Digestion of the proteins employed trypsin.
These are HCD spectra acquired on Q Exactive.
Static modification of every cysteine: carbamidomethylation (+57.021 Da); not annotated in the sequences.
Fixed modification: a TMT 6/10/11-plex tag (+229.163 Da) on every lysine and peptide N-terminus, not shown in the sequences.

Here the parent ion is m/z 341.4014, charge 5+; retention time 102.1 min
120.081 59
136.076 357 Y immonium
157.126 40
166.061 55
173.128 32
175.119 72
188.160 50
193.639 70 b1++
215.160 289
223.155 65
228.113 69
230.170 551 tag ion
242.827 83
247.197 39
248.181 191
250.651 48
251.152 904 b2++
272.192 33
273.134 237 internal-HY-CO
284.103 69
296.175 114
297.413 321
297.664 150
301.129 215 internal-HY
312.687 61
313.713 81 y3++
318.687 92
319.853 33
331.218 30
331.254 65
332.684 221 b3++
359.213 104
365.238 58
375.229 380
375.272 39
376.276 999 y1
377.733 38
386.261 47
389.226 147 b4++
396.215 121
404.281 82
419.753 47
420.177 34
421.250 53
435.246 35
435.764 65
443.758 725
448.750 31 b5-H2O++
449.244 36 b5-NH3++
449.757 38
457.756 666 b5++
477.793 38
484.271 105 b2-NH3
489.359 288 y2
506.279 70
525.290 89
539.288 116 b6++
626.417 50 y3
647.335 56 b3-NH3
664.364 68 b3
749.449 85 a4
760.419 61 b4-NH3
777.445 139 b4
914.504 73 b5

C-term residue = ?
Residue: lysine (K).

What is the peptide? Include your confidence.
RDYLHYHIK (very strong)

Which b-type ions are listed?
b1, b2, b3, b4, b5 and b6.